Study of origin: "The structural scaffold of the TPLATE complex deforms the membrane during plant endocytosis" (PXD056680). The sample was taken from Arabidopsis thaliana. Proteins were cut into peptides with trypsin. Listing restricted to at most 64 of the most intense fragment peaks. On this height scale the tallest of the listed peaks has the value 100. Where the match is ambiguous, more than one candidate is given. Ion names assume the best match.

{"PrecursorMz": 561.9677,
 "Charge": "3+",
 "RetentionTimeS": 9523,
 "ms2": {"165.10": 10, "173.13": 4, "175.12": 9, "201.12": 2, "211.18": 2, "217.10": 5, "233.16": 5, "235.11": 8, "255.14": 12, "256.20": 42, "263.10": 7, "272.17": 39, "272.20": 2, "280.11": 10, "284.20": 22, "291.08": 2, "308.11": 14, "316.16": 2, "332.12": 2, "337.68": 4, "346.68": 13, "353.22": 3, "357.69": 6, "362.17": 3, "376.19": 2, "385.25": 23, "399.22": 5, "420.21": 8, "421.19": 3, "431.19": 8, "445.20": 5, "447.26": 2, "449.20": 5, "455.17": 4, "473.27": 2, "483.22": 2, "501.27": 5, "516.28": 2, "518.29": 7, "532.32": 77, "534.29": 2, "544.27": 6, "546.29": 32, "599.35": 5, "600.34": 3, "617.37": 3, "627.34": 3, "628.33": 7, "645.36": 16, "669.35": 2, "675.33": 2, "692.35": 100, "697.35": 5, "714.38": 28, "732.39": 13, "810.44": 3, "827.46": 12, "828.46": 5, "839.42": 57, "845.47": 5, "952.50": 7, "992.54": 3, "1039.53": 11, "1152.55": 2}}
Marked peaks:
  173.13 int SL-28
  175.12 y1
  201.12 int SL
  235.11 int DF-28
  255.14 y2-17
  256.20 a2
  263.10 int DF
  272.17 y2
  280.11 int FC[Carbamidomethyl]-28
  284.20 b2
  308.11 int FC[Carbamidomethyl]
  346.68 y5(2+)
  362.17 int DFV
  376.19 int LDF
  385.25 y3
  399.22 b3
  420.21 y6(2+)
  421.19 int LFC[Carbamidomethyl]
  447.26 int FVSL
  449.20 int DFVS
  455.17 int FC[Carbamidomethyl]F
  518.29 a4
  532.32 y4
  546.29 b4
  617.37 a5
  627.34 b5-18
  645.36 b5
  675.33 y5-17
  692.35 y5
  714.38 b6-18
  732.39 b6
  827.46 b7-18
  839.42 y6
  845.47 b7
  952.50 y7
  992.54 b8
  1039.53 y8
Call: [Carbamidomethyl]-LLDFVSLFC[Carbamidomethyl]FIPR
Confidence: 65%